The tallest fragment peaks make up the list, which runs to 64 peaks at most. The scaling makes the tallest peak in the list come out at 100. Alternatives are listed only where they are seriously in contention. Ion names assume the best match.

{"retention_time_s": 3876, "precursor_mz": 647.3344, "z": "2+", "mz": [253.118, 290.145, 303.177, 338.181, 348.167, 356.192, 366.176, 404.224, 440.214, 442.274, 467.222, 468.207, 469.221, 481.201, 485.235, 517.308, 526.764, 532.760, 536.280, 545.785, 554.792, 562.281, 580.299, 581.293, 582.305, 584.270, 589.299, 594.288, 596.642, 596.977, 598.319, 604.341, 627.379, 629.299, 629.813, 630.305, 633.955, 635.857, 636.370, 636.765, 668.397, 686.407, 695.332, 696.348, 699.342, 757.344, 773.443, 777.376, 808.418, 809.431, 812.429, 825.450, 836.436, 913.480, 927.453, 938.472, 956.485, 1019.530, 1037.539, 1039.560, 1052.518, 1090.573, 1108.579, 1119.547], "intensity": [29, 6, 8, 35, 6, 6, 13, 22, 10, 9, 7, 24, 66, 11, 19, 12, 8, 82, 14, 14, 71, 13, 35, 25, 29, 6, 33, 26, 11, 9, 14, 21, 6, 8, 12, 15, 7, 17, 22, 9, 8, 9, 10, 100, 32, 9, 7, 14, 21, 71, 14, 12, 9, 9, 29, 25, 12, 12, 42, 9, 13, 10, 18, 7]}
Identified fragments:
ion	m/z
y2	338.181
y3	469.221
y4	582.305
y5	696.348
y6	809.431
y7	938.472
y8	1052.518
y8 2+	526.764
y9 2+	562.281
b4	356.192
b5	485.235
b6	598.319
b8	825.450
b9	956.485
b10	1119.547
b5-H2O	467.222
b5-NH3	468.207
b6-NH3	581.293
b7-NH3	695.332
b8-NH3	808.418
Peptide: LGANEINIMYR
How sure: near certain
Mods: none
Elemental formula: C56H92N16O17S
Calculated monoisotopic mass: 1292.6547 Da
Precursor mass error: -0.4 ppm
Matched intensity: 40%
Cleavages seen: 9 of 10
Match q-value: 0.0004
Measured neutral mass: 1292.654 Da
Stretches of unproven order: L1-G2

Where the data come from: Digestion protease: trypsin. The instrument in this experiment was LTQ Orbitrap Velos; ions were fragmented by CID.